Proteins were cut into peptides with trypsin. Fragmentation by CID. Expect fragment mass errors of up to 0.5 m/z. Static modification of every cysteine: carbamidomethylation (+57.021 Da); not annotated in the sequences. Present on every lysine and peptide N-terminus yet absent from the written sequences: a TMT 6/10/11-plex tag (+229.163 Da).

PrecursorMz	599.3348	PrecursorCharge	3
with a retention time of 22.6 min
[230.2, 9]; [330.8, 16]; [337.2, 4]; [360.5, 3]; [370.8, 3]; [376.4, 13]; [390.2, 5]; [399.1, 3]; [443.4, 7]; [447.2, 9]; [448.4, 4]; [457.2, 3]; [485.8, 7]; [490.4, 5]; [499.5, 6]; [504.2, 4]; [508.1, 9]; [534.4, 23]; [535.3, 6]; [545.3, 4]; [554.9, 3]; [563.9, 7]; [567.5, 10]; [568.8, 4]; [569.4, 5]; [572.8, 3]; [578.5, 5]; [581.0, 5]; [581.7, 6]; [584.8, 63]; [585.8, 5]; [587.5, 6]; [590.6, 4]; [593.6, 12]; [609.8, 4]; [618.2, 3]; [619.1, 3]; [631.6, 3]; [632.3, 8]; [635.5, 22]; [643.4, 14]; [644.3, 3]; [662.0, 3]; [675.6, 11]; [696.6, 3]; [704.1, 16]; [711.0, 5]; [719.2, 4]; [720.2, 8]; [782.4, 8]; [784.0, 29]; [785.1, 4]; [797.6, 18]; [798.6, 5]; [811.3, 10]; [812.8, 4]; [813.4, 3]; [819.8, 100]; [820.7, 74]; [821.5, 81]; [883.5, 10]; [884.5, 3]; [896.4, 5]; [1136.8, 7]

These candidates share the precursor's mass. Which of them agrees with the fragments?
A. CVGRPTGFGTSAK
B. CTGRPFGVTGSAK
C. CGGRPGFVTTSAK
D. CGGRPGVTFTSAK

Choice D, CGGRPGVTFTSAK. Matches (b and y ions) = 13 for A, 8 for B, 14 for C and 18 for D.

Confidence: almost certain
Explained peaks: b4^2 at 330.8 | y1 at 376.4 | b1 at 390.2 | b2 or y2 at 447.2 | b3 at 504.2 | b8^2 at 508.1 | y3 at 534.4 | y3+i at 535.3 | y9^2 at 568.8 | precursor-H2O^3 at 593.6 | b10^2 or a4 at 632.3 | y4 at 635.5 | b4-NH3 at 643.4 | b4-NH3+i at 644.3 | y11^2 or b11^2 at 675.6 | y12^2 at 704.1 | b12^2 at 711.0 | y5 at 782.4 | y6 at 883.5 | y6+i at 884.5 | y9 at 1136.8